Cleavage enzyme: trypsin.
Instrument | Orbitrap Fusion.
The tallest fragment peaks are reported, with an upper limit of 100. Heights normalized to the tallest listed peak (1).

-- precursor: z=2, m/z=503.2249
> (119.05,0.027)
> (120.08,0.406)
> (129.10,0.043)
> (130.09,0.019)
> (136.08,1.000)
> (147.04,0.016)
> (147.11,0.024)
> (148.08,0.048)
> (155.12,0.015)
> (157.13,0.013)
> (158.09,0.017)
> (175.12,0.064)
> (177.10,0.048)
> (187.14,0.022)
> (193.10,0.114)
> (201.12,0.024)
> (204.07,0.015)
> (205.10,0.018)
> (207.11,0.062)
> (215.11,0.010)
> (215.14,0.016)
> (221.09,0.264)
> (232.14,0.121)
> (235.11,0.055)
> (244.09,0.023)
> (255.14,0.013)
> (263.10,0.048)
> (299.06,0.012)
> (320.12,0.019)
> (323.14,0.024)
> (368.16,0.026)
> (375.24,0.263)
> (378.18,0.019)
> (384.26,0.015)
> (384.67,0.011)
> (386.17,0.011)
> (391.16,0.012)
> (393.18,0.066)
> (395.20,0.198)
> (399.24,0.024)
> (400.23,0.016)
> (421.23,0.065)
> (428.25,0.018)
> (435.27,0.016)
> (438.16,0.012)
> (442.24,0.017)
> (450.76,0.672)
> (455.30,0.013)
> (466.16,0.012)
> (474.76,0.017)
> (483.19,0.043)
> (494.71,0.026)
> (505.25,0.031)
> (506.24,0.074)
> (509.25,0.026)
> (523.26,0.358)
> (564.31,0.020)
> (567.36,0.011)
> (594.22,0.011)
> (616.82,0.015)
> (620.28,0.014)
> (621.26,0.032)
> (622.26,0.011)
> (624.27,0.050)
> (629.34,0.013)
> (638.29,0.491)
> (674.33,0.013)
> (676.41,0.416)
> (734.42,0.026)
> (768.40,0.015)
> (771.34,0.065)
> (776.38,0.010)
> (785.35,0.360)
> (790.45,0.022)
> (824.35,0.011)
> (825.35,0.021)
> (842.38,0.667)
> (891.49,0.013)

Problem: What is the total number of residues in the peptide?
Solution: Residue count: 8.

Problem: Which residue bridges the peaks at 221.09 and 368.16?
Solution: The interval measures 147.07 and matches phenylalanine (F), residue mass 147.07.

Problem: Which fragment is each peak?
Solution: 175.12 [y1], 232.14 [y2], 395.20 [y3], 523.26 [y4], 638.29 [y5], 785.35 [y6], 393.18 [y6(2+)], 842.38 [y7], 221.09 [b2], 368.16 [b3], 483.19 [b4], 158.09 [y1-NH3], 215.11 [y2-NH3], 378.18 [y3-NH3], 505.25 [y4-H2O], 506.24 [y4-NH3], 620.28 [y5-H2O], 621.26 [y5-NH3], 384.67 [y6-NH3(2+)], 825.35 [y7-NH3], 594.22 [b5-NH3], 193.10 [a2], 494.71 [precursor-NH3(2+)], 177.10 [int GF-CO], 205.10 [int GF], 235.11 [int FD-CO], 244.09 [int DQ], 263.10 [int FD], 320.12 [int GFD], 391.16 [int FDQ], 120.08 [Imm-F], 136.08 [Imm-Y]

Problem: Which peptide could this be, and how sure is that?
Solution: YGFDQYGR 99%

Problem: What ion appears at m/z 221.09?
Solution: Assignment for m/z 221.09: b2, i.e. the first 2 residues (YG), charge 1+.

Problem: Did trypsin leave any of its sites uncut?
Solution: Missed cleavages: none.

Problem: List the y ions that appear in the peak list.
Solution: y1, y2, y3, y4, y5, y6 and y7.